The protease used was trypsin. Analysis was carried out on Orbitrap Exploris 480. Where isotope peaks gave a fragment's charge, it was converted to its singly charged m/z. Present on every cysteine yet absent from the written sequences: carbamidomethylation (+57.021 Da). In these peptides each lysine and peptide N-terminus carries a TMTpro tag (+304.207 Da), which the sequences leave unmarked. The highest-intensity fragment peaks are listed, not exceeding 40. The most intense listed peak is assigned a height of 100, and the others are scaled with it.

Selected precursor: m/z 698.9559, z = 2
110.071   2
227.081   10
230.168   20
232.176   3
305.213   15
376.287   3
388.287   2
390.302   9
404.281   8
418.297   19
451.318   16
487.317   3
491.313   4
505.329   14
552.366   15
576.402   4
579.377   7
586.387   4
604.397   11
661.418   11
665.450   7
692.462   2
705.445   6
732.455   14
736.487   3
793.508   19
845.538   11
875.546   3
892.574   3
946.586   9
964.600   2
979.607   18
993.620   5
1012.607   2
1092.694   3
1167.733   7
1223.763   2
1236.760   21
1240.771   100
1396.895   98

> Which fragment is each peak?
305.213  tag ion
390.302  a1
418.297  b1
451.318  y1
487.317  b2-H2O
505.329  b2
552.366  y2
576.402  a3
586.387  b3-H2O
604.397  b3
661.418  b4
665.450  y3
732.455  b5
736.487  y4
793.508  y5
845.538  b6
875.546  y6-NH3
892.574  y6
946.586  b7
979.607  y7
1396.895  p

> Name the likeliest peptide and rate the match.
ISVGALTK 99%

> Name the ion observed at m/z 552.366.
The annotation at m/z 552.366 is y2, which stands for the last 2 residues (TK), charge 1+.